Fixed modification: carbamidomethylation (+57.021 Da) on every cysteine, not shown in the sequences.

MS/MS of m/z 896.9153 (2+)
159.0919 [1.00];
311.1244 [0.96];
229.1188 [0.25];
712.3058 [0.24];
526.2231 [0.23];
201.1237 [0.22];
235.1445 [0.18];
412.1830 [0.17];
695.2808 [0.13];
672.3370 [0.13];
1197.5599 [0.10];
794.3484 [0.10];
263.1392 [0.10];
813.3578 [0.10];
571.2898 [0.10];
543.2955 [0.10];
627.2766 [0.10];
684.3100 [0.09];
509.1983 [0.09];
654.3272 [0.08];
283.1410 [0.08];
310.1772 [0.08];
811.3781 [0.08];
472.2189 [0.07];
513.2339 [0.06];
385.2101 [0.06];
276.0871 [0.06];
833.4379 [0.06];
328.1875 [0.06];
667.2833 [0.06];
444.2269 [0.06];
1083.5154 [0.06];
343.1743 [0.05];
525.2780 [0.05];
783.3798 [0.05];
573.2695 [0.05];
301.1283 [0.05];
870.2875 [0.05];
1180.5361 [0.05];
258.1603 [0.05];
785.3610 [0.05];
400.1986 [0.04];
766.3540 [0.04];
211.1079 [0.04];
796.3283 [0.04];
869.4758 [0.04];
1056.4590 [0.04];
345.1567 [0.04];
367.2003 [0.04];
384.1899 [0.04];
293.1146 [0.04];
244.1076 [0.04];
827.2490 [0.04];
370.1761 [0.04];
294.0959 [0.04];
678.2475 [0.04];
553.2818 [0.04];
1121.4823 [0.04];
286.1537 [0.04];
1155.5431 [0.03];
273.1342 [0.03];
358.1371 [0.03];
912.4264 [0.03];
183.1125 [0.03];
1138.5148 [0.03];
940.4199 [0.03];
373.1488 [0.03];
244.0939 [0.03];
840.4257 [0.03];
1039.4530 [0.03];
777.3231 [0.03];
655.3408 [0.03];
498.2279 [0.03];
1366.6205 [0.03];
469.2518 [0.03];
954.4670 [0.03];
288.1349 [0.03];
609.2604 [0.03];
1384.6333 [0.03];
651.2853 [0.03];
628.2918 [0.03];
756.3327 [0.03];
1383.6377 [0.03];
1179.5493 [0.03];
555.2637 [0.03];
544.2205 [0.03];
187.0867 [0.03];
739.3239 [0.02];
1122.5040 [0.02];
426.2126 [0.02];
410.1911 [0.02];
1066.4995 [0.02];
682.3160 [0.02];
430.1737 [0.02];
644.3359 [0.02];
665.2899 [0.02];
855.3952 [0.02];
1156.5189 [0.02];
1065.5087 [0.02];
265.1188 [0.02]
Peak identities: 311.1244: y2; 410.1911: y3; 1121.4823: y9; 229.1188: b2; 328.1875: b3; 385.2101: b4; 571.2898: b5; 672.3370: b6; 840.4257: b8; 954.4670: b9; 1083.5154: b10; 1197.5599: b11; 1383.6377: b12; 293.1146: y2-H2O; 211.1079: b2-H2O; 310.1772: b3-H2O; 367.2003: b4-H2O; 553.2818: b5-H2O; 654.3272: b6-H2O; 1065.5087: b10-H2O; 1179.5493: b11-H2O; 1180.5361: b11-NH3; 1366.6205: b12-NH3; 201.1237: a2; 543.2955: a5; 235.1445: internal VY-CO; 244.0939: internal NE; 244.1076: internal GW; 258.1603: internal WV-CO; 263.1392: internal VY; 273.1342: internal NW-CO; 283.1410: internal PAN; 286.1537: internal WV; 288.1349: internal WT; 301.1283: internal NW; 343.1743: internal VGW; 345.1567: internal GWT; 358.1371: internal NEN; 384.1899: internal TPAN; 400.1986: internal NWV; 412.1830: internal PANE; 430.1737: internal ENW; 444.2269: internal VGWT; 526.2231: internal PANEN; 544.2205: internal NENW; 712.3058: internal PANENW; 159.0919: imm(W); 1384.6333: b12 iso1
Likeliest peptide: EVVGWTPANENWVYE (confidence 99%)
PTMs: none
Calculated monoisotopic mass: 1791.8104 Da
Precursor mass error: +3.1 ppm
Share of listed intensity explained: 70%
Bond coverage: 11 of 14
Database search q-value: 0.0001
Protein's organism: Bombyx mori
Precursor neutral mass: 1791.816 Da
Order not fixed by the main ion series: E1-V2, P7-A8, Y14-E15

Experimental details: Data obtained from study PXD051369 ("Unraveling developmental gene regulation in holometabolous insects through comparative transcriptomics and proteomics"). Source species: Bombyx mori. The sample: material: whole animal; time: egg, freshly laid (white); stage: egg. Digested with trypsin. The fragmentation method was HCD, and the measurements were made on Orbitrap Exploris 480.